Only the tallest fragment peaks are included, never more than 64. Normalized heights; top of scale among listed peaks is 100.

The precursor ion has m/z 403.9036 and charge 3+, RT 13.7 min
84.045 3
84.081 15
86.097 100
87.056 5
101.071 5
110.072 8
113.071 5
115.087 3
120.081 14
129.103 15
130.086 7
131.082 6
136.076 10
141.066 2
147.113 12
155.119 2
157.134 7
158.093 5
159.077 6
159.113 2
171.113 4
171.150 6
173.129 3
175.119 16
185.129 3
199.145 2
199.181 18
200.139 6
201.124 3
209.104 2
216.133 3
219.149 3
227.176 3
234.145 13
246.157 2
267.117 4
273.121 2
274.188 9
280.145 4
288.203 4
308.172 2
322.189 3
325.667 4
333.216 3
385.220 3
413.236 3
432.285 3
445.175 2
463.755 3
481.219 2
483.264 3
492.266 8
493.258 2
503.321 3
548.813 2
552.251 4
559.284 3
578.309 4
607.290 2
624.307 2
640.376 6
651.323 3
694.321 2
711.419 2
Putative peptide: ILGTNAHAVVSK, probability 99%
Modifications: none; Molecular formula: C53H92N16O16; Theoretical neutral mass: 1208.6877 Da; Precursor error: +1.0 ppm; Explained intensity: 64%; Backbone bonds with an ion: 11 of 11; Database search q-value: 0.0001; Observed mass: 1208.689 Da
Fragment assignments: y1 = 147.113, y2 = 234.145, y3 = 333.216, y4 = 432.285, y5 = 503.321, y6 = 640.376, y7 = 711.419, y8^2+ = 413.236, y9^2+ = 463.755, y10^2+ = 492.266, y11^2+ = 548.813, b2 = 227.176, y1-H2O = 129.103, y1-NH3 = 130.086, y2-H2O = 216.133, y10-H2O^2+ = 483.264, a2 = 199.181, int(GT-CO) = 131.082, int(GT-H2O) = 141.066, int(GT) = 159.077, int(LG) = 171.113, int(VV-CO) = 171.150, int(VV) = 199.145, int(AH) = 209.104, int(GTN) = 273.121, int(HAV) = 308.172, immonium K-NH3 = 84.081, immonium L/I = 86.097, immonium N = 87.056, immonium H = 110.072

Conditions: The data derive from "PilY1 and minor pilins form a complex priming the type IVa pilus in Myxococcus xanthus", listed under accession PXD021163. The sample originates from Myxococcus xanthus DK 1622. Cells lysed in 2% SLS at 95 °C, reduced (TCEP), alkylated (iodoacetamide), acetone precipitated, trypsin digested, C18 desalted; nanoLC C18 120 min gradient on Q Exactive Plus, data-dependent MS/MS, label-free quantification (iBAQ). Sample details: strain: DK1622 derivative. Proteolysis was carried out with trypsin.